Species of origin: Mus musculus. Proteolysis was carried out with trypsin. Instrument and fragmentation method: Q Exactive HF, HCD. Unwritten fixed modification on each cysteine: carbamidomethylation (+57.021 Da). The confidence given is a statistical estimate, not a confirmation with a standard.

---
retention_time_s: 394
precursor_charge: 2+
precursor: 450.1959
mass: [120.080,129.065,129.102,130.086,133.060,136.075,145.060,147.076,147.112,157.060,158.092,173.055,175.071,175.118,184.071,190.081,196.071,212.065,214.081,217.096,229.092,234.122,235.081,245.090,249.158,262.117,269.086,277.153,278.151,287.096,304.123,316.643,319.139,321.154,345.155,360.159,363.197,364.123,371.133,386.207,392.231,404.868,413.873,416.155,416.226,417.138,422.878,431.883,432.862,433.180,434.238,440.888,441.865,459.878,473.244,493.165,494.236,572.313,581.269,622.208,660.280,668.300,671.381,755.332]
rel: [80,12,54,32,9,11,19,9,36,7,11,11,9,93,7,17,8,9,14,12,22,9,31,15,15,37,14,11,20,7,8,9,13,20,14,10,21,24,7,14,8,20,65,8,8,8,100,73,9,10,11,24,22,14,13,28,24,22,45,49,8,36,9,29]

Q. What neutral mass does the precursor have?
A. 898.377 Da [(m/z − 1.00728) × 2].

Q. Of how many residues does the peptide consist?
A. Number of residues: 9.

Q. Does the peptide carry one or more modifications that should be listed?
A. No, there is none to report.

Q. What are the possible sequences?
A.
#1 GSSSSMTSR (high)

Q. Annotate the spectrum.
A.
ion	m/z
b2	145.060
y1-NH3	158.092
y1	175.118
b3-H2O	214.081
y3	363.197
y4	494.236
y5	581.269
y6	668.300
y7	755.332

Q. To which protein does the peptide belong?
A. Desmin (Des, P31001), residues 44 to 52.

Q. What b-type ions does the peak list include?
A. b2.

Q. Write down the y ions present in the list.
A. y1, y3, y4, y5, y6 and y7.